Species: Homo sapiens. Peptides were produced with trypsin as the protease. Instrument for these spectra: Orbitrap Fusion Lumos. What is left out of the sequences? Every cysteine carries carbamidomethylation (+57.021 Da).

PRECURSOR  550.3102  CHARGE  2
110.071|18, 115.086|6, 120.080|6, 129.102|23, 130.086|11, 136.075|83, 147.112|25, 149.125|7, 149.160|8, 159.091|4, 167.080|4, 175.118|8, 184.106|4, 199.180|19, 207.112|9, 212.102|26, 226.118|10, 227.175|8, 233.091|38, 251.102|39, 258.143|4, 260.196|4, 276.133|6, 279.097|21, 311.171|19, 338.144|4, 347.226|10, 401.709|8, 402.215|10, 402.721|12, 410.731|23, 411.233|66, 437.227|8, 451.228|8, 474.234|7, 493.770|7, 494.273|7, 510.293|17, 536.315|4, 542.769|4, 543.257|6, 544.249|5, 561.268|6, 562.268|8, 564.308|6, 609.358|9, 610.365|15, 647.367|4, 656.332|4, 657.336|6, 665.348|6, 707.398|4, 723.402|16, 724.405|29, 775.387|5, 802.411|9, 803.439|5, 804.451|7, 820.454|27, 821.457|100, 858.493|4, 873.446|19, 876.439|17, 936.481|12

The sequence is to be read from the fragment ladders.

The precursor has m/z 550.3102 and charge 2+, which gives a neutral mass of 1098.606 Da.

For the y series, read from the C-terminus and start from water plus a proton (19.018):
y1 147.112: +128.094 = K
y? 536.315: +389.203 = unidentified residues
y? 665.348: +129.033 = E
y? 802.411: +137.063 = H
y? 873.446: +71.035 = A
How far from the last y ion to MH+? 226.17 = maybe L/I + L/I

b-ion series, N-terminus onward, starting at 1.007 (a proton):
b2 227.175: +226.168 = maybe L/I + L/I
b? 564.308: +337.133 = unidentified residues

Together the steps give <gap 226.168>AHE<gap 389.203>K, with each open stretch written as its mass.

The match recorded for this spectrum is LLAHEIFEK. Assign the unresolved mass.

LL weighs 226.168, for the gap of 226.168.
IFE weighs 389.195, for the gap of 389.203.
Whole peptide: calculated 1098.607 Da, measured 1098.606.

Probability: 99%
Annotated peaks: H immonium at 110.071; F immonium at 120.080; y(1)-H2O+ at 129.102; y(1)-NH3+ at 130.086; y(1)+ at 147.112; a(2)+ at 199.180; b(2)+ at 227.175; y(2)-H2O+ at 258.143; y(6)++ at 401.709; y(7)++ at 437.227; y(8)++ at 493.770; y(8)++ isotope at 494.273; y(4)+ at 536.315; b(5)+ at 564.308; y(5)+ at 665.348; y(6)+ at 802.411; y(7)+ at 873.446
Apparently also in the isolation window: YDPNVYSIK (2+, m/z 549.78): y(2)+ at 260.196; b(2)+ at 279.097; y(3)+ at 347.226; y(4)+ at 510.293; y(5)+ at 609.358; y(6)+ at 723.402; y(7)+ at 820.454